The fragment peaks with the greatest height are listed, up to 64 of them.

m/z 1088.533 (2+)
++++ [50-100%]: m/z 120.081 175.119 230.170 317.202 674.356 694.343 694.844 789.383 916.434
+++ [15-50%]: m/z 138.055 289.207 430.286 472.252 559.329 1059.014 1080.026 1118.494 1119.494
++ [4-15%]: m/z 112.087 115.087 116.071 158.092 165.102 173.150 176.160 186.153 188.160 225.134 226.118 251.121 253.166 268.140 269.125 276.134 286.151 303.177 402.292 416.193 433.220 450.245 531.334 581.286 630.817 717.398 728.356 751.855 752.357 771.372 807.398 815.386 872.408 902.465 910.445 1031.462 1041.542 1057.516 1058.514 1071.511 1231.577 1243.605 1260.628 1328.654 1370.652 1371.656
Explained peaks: b5 789.383, y1 175.119, intact tag 230.170, y7 916.434, F immonium 120.081, y11^2+ iso1 694.844, y11^2+ 694.343, b4 674.356, b1 317.202, int DIRS 472.252, b3 559.329, b2 430.286, y9 iso1 1119.494, y9 1118.494, a1 289.207, parent-NH3^2+ 1080.026, y2-NH3 286.151, y1-NH3 158.092, int FQ 276.134, a2 402.292, R-NH3 immonium 112.087, y11-NH3 iso1 1371.656, b9^2+ 630.817, b5-H2O 771.372, a3 531.334, y6 815.386, y3-NH3 433.220, b9 1260.628, y3 450.245, y2 303.177, y8 1031.462, y12^2+ iso1 752.357, y4 581.286, b9-NH3 1243.605, y11-NH3 1370.652, y5 728.356, b6 902.465, b7-NH3 1041.542, y12^2+ 751.855
Rank 1: [+229.1629]-SLEDDIRSDTSFMFQR - 0.99
PTMs: a TMT 6/10/11-plex tag on the N-terminus | Molecular formula: C90[13C]4H147N24[15N]O32S | Matched intensity: 80% | From protein: Annexin A4 (ANXA4, P09525) | Protein positions: 135-150 | Taxon: Homo sapiens | Precursor neutral mass: 2175.051 Da | Residues the ladder does not order: none

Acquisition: The sample was sourced from Homo sapiens. Sample details: run type: fraction series; material: cells; fraction: 3. Proteolysis was carried out with trypsin. Measured on Q Exactive HF (HCD).